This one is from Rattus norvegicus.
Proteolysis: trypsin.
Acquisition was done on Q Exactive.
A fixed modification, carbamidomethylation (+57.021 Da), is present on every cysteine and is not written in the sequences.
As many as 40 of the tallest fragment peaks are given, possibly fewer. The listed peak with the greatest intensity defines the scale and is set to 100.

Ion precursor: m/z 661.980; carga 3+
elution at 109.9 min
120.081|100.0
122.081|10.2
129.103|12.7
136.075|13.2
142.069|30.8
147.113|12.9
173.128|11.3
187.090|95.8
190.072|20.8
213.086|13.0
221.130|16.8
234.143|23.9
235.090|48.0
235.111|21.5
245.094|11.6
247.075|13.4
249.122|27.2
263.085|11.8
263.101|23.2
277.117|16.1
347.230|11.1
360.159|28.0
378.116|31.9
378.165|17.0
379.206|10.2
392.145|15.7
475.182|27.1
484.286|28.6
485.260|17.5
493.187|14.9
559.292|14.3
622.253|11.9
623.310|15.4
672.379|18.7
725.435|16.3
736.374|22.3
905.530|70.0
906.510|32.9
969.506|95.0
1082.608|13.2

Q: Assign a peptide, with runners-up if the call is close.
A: {"MMDFETFLPM(ox)LQHISK": "99%"}

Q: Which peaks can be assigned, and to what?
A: 120.08 is immonium F, 969.51 is y8+, 235.09 is a2+, 378.12 is b3+, 484.29 is y4+, 234.14 is y2+, 485.26 is y8++, 378.17 is internal FET, 725.44 is y6+, 392.15 is internal DFE, 1082.61 is y9+, 147.11 is y1+, 129.10 is y1-H2O+, 263.09 is b2+, 347.23 is y3+, 379.21 is internal LQH

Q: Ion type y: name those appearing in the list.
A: y1, y2, y3, y4, y6, y8 and y9.

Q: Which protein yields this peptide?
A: Myosin light chain 3 (Myl3, P16409), residues 113 to 128.

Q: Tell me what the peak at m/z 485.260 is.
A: The peak at m/z 485.260 is y8++: the last 8 residues (PMLQHISK), charge 2+.